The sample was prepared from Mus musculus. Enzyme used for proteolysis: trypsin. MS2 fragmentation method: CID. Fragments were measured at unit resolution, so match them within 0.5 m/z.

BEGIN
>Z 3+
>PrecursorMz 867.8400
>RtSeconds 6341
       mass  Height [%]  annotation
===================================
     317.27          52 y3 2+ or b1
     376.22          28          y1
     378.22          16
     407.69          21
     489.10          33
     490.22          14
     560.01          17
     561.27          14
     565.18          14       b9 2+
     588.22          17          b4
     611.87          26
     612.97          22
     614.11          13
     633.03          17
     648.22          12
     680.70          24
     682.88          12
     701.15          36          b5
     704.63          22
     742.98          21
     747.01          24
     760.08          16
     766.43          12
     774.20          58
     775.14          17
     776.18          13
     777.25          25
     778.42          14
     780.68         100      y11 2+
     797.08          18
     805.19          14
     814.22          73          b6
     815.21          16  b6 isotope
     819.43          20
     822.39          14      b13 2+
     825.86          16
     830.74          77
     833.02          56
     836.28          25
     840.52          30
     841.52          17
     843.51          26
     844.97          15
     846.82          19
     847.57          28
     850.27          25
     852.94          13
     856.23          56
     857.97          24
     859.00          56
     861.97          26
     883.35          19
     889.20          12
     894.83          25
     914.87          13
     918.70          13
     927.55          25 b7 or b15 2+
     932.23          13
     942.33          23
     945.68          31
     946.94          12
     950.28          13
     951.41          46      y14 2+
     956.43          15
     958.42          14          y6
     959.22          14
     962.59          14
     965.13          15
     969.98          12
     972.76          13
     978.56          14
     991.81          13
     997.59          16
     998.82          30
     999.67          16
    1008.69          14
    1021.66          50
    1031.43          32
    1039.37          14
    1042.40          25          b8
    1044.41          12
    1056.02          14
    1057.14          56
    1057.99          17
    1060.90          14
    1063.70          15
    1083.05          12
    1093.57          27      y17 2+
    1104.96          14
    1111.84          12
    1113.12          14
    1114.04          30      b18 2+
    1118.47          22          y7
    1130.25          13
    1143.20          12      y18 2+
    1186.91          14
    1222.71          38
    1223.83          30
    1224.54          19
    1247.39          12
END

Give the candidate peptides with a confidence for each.
(+229.16)-SVATLILDSLLQC(+57.02)PIDTRK(+229.16)
Confidence: 99%
Other candidates: none

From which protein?
Actin-related protein 10 (Actr10, Q9QZB7), residues 279 to 297.